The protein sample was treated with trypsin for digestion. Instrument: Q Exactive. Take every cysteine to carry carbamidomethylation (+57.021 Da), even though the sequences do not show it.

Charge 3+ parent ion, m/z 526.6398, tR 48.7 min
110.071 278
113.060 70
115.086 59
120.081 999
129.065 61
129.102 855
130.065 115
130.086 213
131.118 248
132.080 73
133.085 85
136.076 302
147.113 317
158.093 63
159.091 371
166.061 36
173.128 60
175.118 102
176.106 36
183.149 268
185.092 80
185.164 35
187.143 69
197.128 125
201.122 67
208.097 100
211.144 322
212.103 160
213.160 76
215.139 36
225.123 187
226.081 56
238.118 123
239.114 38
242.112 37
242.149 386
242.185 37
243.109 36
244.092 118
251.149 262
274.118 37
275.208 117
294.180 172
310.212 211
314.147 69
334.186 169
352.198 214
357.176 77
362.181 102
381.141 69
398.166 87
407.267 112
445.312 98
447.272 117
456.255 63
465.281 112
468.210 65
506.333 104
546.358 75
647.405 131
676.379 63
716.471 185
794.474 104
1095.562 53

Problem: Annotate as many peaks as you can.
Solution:
147.113 → y1 +K
294.180 → y2 +F
407.267 → y3 +L
506.333 → y4 +V
310.212 → y5²⁺ +L
716.471 → y6 +P
251.149 → b2 +IH
352.198 → b3 +T
465.281 → b4 +L
676.379 → b6 +PN
129.102 → y1-H2O
130.086 → y1-NH3
334.186 → b3-H2O
447.272 → b4-H2O
398.166 → internal-PNAD
110.071 → immonium H
120.081 → immonium F

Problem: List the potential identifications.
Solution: IHTLPNADPLVLFK (prob. 99%)
Likely also present: IQIQDWFTTGIKK [z=3] - b2 242.149, y2 275.208, y4 445.312, y5 546.358, y6 647.405, y7 794.474